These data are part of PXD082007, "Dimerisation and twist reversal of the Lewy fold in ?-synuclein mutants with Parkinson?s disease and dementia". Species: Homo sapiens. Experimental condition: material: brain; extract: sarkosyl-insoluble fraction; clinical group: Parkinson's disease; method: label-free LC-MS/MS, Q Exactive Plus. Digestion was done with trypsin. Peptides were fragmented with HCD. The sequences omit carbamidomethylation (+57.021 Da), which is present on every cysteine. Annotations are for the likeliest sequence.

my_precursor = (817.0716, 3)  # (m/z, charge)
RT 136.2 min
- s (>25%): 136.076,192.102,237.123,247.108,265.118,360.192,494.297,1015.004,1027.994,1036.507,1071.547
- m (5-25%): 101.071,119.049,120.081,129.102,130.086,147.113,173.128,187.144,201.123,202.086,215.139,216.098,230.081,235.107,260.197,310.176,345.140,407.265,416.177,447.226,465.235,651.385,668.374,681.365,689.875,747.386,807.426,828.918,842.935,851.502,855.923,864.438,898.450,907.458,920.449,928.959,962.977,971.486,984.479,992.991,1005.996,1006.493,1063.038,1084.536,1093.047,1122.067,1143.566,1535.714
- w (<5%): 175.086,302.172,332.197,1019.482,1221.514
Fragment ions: 101.071 [imm(Q)], 120.081 [imm(F)], 129.102 [y1-H2O], 130.086 [y1-NH3], 136.076 [imm(Y)], 147.113 [y1], 173.128 [internal IS-CO], 187.144 [internal TI-CO], 201.123 [internal IS], 215.139 [internal TI], 216.098 [internal SQ], 235.107 [internal AY], 237.123 [a2], 247.108 [b2-H2O], 260.197 [y2], 265.118 [b2], 302.172 [internal TIS], 345.140 [internal SQE], 360.192 [b3-H2O], 407.265 [y3], 416.177 [internal SQEA], 447.226 [b4-H2O], 465.235 [b4], 494.297 [y4], 651.385 [y5], 681.365 [y11-NH3 2+], 689.875 [y11 2+], 747.386 [y12 2+], 828.918 [y13 2+], 851.502 [y7], 855.923 [y14-NH3 2+], 864.438 [y14 2+], 920.449 [y15-NH3 2+], 928.959 [y15 2+], 984.479 [y16-NH3 2+], 992.991 [y16 2+], 1027.994 [y17-NH3 2+], 1036.507 [y17 2+], 1084.536 [y18-NH3 2+], 1093.047 [y18 2+], 1143.566 [y19 2+]
Proposed peptide: YTISQEAYDQRQDTVR(cit)SFLK [very likely]
Molecular formula: C107H165N29O37
Calculated mass: 2448.1921 Da
Precursor error: +0.3 ppm
Intensity explained: 75%
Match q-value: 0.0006
Observed mass: 2448.193 Da